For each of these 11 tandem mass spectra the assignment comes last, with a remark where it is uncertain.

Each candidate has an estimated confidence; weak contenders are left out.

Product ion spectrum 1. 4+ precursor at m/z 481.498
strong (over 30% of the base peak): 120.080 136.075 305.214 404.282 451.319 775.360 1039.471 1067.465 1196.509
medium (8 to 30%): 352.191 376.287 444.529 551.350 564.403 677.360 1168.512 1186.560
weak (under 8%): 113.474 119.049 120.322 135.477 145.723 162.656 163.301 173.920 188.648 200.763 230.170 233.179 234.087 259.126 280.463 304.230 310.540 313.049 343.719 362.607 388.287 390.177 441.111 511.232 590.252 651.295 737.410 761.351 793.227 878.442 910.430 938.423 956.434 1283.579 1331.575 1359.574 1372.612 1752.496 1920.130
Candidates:
#1 (+304.21)-VFADYEEYIK(+304.21) with a calcium ion in place of two protons (+37.947 Da) (unlocalised) | fairly confident, 90%
From protein: Glycogen phosphorylase, muscle form (Pygm, Q9WUB3)
Fragment annotation: 120.080 = imm F, 136.075 = imm Y, 305.214 = tag ion, 376.287 = a(1), 404.282 = b(1), 451.319 = y(1), 551.350 = b(2), 564.403 = y(2), 651.295 = y(7)^2+, 775.360 = b(4), 910.430 = a(5), 938.423 = b(5), 1039.471 = a(6), 1067.465 = b(6), 1168.512 = a(7), 1196.509 = b(7), 1283.579 = y(7)-18, 1331.575 = a(8), 1359.574 = b(8), 1372.612 = y(8)

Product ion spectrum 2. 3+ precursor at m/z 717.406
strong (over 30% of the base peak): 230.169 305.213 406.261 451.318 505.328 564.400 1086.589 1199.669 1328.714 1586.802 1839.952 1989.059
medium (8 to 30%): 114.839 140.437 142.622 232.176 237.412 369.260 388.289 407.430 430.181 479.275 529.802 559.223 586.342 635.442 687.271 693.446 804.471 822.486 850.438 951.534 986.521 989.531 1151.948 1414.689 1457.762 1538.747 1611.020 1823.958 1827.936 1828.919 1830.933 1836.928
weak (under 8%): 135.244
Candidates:
#1 [+304.2071]-K[+304.2071]C[+45.9877]AELEEELK[+304.2071] | fairly confident, 90%
From protein: Tropomyosin alpha-1 chain (Tpm1, P58771)
Fragment annotation: 305.213 = tag ion, 369.260 = b(1)^2+, 451.318 = y(1), 479.275 = b(3)^2+, 564.400 = y(2), 693.446 = y(3), 804.471 = y(4)-18, 822.486 = y(4), 850.438 = b(9)^2+, 951.534 = y(5), 1086.589 = b(4), 1199.669 = b(5), 1328.714 = b(6), 1457.762 = b(7), 1586.802 = b(8)

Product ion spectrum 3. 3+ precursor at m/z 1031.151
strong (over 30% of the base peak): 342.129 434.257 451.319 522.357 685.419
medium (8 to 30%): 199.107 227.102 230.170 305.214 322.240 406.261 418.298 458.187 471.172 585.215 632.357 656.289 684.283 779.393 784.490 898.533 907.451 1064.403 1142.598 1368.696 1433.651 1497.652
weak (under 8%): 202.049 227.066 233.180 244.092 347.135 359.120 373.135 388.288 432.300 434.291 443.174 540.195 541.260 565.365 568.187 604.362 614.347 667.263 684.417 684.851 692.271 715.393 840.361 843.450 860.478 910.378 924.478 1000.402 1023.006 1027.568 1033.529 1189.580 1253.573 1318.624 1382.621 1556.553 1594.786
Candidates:
#1 (+304.21)-EPTM(+15.99)QW(+31.99)QEDPEPEDENVYAK(+304.21) | fairly confident, 85%
Backbone bonds with an ion: 15 of 19
From protein: NADH dehydrogenase [ubiquinone] 1 beta subcomplex subunit 11, mitochondrial (Ndufb11, O09111)
Fragment annotation: 199.107 = int PT, 227.102 = int PE, 244.092 = int EN, 305.214 = tag ion, 342.129 = int EDP, 347.135 = int QW(+31.99), 359.120 = int DEN, 373.135 = int QED, 406.261 = a(1), 434.257 = b(1), 434.291 = y(1)-17, 451.319 = y(1), 458.187 = int DENV, 471.172 = int EDPE, 522.357 = y(2), 585.215 = int PEDEN, 604.362 = a(3), 614.347 = b(3)-18, 632.357 = b(3), 684.283 = int PEDENV, 684.851 = y(9)^2+, 685.419 = y(3), 692.271 = int PTM(+15.99)QW(+31.99), 715.393 = b(4)-64, 779.393 = b(4), 784.490 = y(4), 843.450 = b(5)-64, 898.533 = y(5), 907.451 = b(5), 1027.568 = y(6), 1142.598 = y(7), 1189.580 = b(7)-64, 1253.573 = b(7), 1318.624 = b(8)-64, 1368.696 = y(9), 1382.621 = b(8), 1433.651 = b(9)-64, 1497.652 = b(9), 1594.786 = y(11)

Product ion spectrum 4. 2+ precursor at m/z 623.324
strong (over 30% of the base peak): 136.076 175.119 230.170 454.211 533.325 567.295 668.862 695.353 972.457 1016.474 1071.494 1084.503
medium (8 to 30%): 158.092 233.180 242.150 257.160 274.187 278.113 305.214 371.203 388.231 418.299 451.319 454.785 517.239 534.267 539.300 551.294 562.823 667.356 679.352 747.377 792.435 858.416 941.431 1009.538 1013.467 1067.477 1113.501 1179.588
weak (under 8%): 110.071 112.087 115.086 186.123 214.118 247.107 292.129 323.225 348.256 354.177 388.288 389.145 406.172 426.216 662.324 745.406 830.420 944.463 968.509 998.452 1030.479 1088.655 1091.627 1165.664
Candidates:
#1 [+304.2071]-C[+45.9877]IQYNVR | fairly confident, 90%
Fragment annotation: 112.087 = imm R-17, 136.076 = imm Y, 158.092 = y(1)-17, 175.119 = y(1), 186.123 = int NV-28, 214.118 = int NV, 242.150 = int IQ, 257.160 = y(2)-17, 274.187 = y(2), 278.113 = int YN, 292.129 = int QY, 305.214 = tag ion, 371.203 = y(3)-17, 388.231 = y(3), 406.172 = int QYN, 426.216 = a(1), 454.211 = b(1), 534.267 = y(4)-17, 539.300 = a(2), 551.294 = y(4), 567.295 = b(2), 662.324 = y(5)-17, 667.356 = a(3), 679.352 = y(5), 695.353 = b(3), 792.435 = y(6), 830.420 = a(4), 858.416 = b(4), 944.463 = a(5), 972.457 = b(5)

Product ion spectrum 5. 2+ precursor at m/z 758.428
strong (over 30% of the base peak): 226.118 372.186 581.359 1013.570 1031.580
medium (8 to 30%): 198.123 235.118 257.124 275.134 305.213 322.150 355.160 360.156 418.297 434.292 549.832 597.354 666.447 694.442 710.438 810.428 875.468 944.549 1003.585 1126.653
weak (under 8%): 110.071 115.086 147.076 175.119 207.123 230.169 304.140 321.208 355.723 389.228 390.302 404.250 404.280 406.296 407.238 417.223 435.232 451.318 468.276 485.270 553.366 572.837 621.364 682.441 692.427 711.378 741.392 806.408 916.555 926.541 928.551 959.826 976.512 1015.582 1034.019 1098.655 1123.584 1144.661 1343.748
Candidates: no confident match

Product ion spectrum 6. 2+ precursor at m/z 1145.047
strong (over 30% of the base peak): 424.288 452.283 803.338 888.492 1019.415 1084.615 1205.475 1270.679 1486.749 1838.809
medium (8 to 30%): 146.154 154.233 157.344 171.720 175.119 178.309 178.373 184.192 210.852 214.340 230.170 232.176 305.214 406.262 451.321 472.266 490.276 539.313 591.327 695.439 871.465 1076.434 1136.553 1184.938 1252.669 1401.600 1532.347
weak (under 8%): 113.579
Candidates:
#1 [+304.2071]-FSC[+45.9877]DTDGEPVPTVTW[+15.9949]LR | tentative, 40%
Fragment annotation: 175.119 = y(1), 305.214 = tag ion, 424.288 = a(1), 452.283 = b(1), 472.266 = y(3)-18, 490.276 = y(3), 539.313 = b(2), 591.327 = y(4), 803.338 = b(4), 871.465 = y(7)-17, 888.492 = y(7), 1019.415 = b(6), 1076.434 = b(7), 1084.615 = y(9), 1205.475 = b(8), 1252.669 = y(11)-18, 1270.679 = y(11), 1401.600 = b(10), 1486.749 = y(13)

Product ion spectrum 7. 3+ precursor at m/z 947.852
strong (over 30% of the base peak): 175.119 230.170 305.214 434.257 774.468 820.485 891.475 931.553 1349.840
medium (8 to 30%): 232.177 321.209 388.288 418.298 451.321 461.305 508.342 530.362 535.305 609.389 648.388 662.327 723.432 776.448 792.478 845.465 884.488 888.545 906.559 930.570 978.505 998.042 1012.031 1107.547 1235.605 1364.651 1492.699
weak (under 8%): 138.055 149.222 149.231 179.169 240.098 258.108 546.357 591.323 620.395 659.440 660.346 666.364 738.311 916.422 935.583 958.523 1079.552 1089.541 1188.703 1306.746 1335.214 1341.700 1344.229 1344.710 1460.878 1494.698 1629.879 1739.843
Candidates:
#1 (+304.21)-ETLQN(+0.98)SEQEQPK(+304.21)PNTGK(+304.21) | confident, 99%
Backbone bonds with an ion: 15 of 16
From protein: Leucine-rich repeat flightless-interacting protein 1 (Lrrfip1, Q3UZ39)
Fragment annotation: 305.214 = tag ion, 434.257 = b(1), 451.321 = y(1), 508.342 = y(2), 535.305 = b(2), 609.389 = y(3), 620.395 = a(3), 648.388 = b(3), 723.432 = y(4), 776.448 = b(4), 820.485 = y(5), 891.475 = b(5), 978.505 = b(6), 1079.552 = a(7), 1089.541 = b(7)-18, 1107.547 = b(7), 1235.605 = b(8), 1349.840 = y(7), 1364.651 = b(9), 1460.878 = y(8)-17, 1492.699 = b(10)

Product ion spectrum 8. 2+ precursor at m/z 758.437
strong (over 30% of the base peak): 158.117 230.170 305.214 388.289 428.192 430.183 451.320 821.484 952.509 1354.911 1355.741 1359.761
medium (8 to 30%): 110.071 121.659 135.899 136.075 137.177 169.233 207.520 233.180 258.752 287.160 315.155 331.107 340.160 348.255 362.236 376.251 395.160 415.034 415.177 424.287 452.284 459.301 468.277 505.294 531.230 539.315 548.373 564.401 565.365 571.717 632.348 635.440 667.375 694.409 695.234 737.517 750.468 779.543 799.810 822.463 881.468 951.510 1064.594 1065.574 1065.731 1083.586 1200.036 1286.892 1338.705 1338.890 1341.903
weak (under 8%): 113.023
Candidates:
#1 (+304.21)-FLEQQN(+0.98)K(+304.21) | tentative, 40%
#2 (+304.21)-FIENQEK(+304.21) | doubtful, 25%
#3 (+304.21)-FLEQ(+0.98)QNK(+304.21) | doubtful, 20%
#4 (+304.21)-FLEQQ(+0.98)NK(+304.21) | doubtful, 10%
Fragment annotation, taking the likeliest candidate: 305.214 = tag ion, 424.287 = a(1), 451.320 = y(1), 452.284 = b(1), 565.365 = b(2), 694.409 = b(3), 822.463 = b(4), 951.510 = y(5), 1064.594 = y(6)

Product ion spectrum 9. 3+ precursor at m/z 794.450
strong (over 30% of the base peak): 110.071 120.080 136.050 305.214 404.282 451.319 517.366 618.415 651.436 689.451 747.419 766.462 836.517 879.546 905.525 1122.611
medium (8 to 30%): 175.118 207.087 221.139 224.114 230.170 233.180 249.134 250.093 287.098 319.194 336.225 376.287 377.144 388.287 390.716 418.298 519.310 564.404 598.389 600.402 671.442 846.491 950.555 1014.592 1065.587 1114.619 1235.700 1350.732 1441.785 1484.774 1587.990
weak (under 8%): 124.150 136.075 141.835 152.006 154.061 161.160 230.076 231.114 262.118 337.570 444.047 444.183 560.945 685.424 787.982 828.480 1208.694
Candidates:
#1 (+304.21)-VITAFNEGLN(+0.98)HLDSLK(+304.21) isolated at M+1 | fairly confident, 85%
Backbone bonds with an ion: 11 of 15
From protein: Hemoglobin beta chain subunit (HBB1, B1Q450)
Fragment annotation: 110.071 = imm H, 120.080 = imm F, 262.118 = int FN, 305.214 = tag ion, 376.287 = a(1), 404.282 = b(1), 451.319 = y(1), 517.366 = b(2), 564.404 = y(2), 600.402 = b(3)-18, 618.415 = b(3), 651.436 = y(3), 671.442 = b(4)-18, 689.451 = b(4), 766.462 = y(4), 836.517 = b(5), 879.546 = y(5), 950.555 = b(6), 1484.774 = b(11)-17

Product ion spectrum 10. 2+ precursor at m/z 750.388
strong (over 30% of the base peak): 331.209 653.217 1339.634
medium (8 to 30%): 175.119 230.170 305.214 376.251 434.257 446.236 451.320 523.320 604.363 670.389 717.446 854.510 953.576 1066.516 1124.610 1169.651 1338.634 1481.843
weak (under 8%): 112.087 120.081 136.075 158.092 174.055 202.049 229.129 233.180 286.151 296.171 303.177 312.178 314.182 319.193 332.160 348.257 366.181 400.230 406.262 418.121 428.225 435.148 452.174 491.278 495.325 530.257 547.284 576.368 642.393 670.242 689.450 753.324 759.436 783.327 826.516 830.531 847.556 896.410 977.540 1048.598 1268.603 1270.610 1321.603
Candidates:
#1 [+304.2071]-EGLLLW[+31.9898]C[+45.9877]QR | tentative, 40%
Fragment annotation: 112.087 = imm R-17, 158.092 = y(1)-17, 175.119 = y(1), 286.151 = y(2)-17, 303.177 = y(2), 305.214 = tag ion, 406.262 = a(1), 434.257 = b(1), 435.148 = y(3)-17, 452.174 = y(3), 491.278 = b(2), 576.368 = a(3), 604.363 = b(3), 653.217 = y(4)-17, 670.242 = y(4), 689.450 = a(4), 717.446 = b(4), 783.327 = y(5), 830.531 = b(5), 896.410 = y(6), 1048.598 = b(6), 1066.516 = y(8)

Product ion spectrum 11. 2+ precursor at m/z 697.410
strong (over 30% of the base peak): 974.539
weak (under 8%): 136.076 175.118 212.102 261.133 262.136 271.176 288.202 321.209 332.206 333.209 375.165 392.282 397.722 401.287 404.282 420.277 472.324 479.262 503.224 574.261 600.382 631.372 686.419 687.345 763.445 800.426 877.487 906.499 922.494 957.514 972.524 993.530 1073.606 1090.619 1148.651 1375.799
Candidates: no confident match

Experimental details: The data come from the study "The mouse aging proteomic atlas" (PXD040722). Taxon: Mus musculus. Digested with trypsin. Instrument used: Orbitrap Fusion Lumos.